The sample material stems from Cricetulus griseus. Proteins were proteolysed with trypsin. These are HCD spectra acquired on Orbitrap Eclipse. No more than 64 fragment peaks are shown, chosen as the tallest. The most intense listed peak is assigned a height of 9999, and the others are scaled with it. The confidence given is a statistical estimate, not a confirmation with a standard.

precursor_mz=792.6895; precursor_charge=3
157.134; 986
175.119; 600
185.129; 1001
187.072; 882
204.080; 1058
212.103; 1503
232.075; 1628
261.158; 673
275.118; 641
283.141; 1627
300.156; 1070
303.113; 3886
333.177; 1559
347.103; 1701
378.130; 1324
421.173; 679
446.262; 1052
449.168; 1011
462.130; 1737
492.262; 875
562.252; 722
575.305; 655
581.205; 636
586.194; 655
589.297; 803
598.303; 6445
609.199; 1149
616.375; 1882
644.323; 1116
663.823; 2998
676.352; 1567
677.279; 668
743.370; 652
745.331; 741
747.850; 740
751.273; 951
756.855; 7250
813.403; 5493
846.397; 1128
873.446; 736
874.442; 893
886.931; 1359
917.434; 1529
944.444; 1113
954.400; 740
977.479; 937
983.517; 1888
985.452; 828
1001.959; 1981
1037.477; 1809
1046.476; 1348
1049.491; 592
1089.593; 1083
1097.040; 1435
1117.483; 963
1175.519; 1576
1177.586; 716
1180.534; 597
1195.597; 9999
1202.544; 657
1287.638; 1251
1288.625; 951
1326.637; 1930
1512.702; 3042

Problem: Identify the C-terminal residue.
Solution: Lysine [K].

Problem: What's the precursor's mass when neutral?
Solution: 2375.047 Da. Working: subtract the proton mass 1.00728 from the m/z, then multiply by 3.

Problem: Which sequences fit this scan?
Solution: AAC(cam)ADDFIGEMPDGIHTEIGEK (99%)

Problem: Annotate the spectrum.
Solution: 333.177 = y3+, 446.262 = y4+, 575.305 = y5+, 676.352 = y6+, 983.517 = y9+, 492.262 = y9++, 1195.597 = y11+, 598.303 = y11++, 1326.637 = y12+, 663.823 = y12++, 1512.702 = y14+, 756.855 = y14++, 886.931 = y16++, 944.444 = y17++, 1001.959 = y18++, 1037.477 = y19++, 1117.483 = y20++, 745.331 = y20+++, 303.113 = b3+, 751.273 = b7+, 1177.586 = y11-H2O+, 589.297 = y11-H2O++, 747.850 = y14-H2O++, 586.194 = b6-H2O+, 275.118 = a3+, 187.072 = int AD, 204.080 = int AC(cam)-CO, 232.075 = int AC(cam), 300.156 = int IGE, 347.103 = int C(cam)AD, 378.130 = int DDF, 449.168 = int ADDF, 462.130 = int C(cam)ADD
Likely interfering peptide: LASYLDKVQALEEANNDLENK/3 at m/z 793.07, with 185.129 = b2+, 261.158 = y2+, 846.397 = y7+, 917.434 = y8+, 1046.476 = y9+, 1089.593 = b10+, 1175.519 = y10+